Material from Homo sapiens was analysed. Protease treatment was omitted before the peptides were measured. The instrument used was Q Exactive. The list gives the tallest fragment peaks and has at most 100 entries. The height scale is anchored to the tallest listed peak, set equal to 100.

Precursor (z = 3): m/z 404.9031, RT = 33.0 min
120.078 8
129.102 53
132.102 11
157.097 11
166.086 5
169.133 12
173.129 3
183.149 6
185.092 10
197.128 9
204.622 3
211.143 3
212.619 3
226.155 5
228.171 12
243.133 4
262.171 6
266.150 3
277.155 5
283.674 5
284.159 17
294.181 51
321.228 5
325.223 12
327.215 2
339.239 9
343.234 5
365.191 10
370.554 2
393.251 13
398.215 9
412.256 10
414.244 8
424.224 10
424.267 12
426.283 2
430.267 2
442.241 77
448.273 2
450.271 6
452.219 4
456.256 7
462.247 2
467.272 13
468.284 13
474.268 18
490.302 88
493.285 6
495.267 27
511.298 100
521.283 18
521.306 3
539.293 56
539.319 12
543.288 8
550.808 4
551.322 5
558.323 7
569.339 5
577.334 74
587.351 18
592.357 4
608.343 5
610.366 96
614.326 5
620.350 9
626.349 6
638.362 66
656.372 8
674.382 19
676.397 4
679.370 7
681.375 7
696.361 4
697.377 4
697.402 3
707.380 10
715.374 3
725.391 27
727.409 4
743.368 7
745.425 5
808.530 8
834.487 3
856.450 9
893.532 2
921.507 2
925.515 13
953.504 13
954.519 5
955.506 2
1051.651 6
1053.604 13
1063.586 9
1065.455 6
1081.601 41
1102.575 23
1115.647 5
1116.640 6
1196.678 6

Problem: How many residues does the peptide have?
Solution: It contains 11 residues.

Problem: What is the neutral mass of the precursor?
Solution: In daltons, 1211.687, from (m/z − 1.00728) × 3.

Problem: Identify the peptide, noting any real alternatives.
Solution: KPIEASIRGEL - 99%

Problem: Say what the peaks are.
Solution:
132.102 y1
226.155 b2
243.133 y2-H2O
294.181 y5^2
321.228 b3-H2O
339.239 b3
448.273 b8^2
450.271 b4-H2O
456.256 y4-H2O
468.284 b4
474.268 y4
521.306 b5-H2O
539.319 b5
569.339 y5-H2O
587.351 y5
608.343 b6-H2O
626.349 b6
656.372 y6-H2O
674.382 y6
727.409 y7-H2O
745.425 y7
856.450 y8-H2O
1053.604 a10
1063.586 b10-H2O
1081.601 b10
Likely interfering peptide: SPRTPVSPVKF, 3+, precursor 405.57. Ions: y1 166.086, b2 185.092, y3 393.251, b4 442.241, y4 490.302, b5 539.293, y5 577.334, b6 638.362, b7 725.391